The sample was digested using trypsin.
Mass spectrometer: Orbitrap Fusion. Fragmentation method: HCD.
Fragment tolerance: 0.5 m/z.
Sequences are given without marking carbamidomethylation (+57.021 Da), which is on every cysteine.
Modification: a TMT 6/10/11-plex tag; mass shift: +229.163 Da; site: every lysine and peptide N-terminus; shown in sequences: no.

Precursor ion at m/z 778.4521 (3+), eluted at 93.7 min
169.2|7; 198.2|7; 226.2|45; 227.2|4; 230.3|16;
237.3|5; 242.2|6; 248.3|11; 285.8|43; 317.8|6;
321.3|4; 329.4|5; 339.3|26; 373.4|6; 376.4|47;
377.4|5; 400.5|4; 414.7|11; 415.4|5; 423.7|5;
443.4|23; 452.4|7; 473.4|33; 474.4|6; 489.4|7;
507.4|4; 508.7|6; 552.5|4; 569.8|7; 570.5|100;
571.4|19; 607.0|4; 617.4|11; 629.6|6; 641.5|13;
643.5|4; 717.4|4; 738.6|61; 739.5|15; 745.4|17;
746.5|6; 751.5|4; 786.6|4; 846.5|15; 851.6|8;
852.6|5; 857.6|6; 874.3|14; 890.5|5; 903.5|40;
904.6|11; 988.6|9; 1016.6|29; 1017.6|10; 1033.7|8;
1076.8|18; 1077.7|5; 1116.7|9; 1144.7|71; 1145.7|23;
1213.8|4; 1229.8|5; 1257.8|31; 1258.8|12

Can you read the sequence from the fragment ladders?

The 3+ precursor ion, m/z 778.4521, has neutral mass 2332.334 Da.

y series, read from the C-terminus, beginning at water plus a proton (19.018):
y1 376.4: +357.4 = K(+229.16)
y2 473.4: +97.0 = P
y3 570.5: +97.1 = P
y4 641.5: +71.0 = A
y5 738.6: +97.1 = P
y6 851.6: +113.0 = L/I
y8 1076.8: +225.2 = a gap that fits P + Q (order open)
End of the y ladder to MH+: 1256.5 = a gap of unknown composition

The b-ion series, read from the N-terminus, with a start of 1.007 (one proton):
b1 329.4: +328.4 = V with the terminal +229.16
b2 489.4: +160.0 = C(+57.02)
b3 617.4: +128.0 = Q
b4 745.4: +128.0 = Q
b5 846.5: +101.1 = T
b6 903.5: +57.0 = G
b7 1016.6: +113.1 = L/I
b8 1144.7: +128.1 = Q
b9 1257.8: +113.1 = L/I

Combined: VCQQTGLQL<225.2>LPAPPK. These steps give only the mass of each gap. Any L could be I.

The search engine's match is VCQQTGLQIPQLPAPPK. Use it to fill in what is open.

225.2 Da is PQ, whose residues add up to 225.111.
The whole peptide comes to 2332.334 Da, against 2332.334 measured.

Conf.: secure
Assignments:
y1: 376.4
y2: 473.4
y2(2+): 237.3
y3: 570.5
y3(2+): 285.8
y4: 641.5
y4(2+): 321.3
y5: 738.6
y6: 851.6
y8: 1076.8
b1: 329.4
b2: 489.4
b3: 617.4
b4: 745.4
b5: 846.5
b6: 903.5
b7: 1016.6
b8: 1144.7
b9: 1257.8
b9(2+): 629.6
y3-H2O: 552.5
a4: 717.4
a7: 988.6
a8: 1116.7
y1 isotope: 377.4
y2 isotope: 474.4
y3 isotope: 571.4
y5 isotope: 739.5
b4 isotope: 746.5
y6 isotope: 852.6
b6 isotope: 904.6
b7 isotope: 1017.6
y8 isotope: 1077.7
b8 isotope: 1145.7
b9 isotope: 1258.8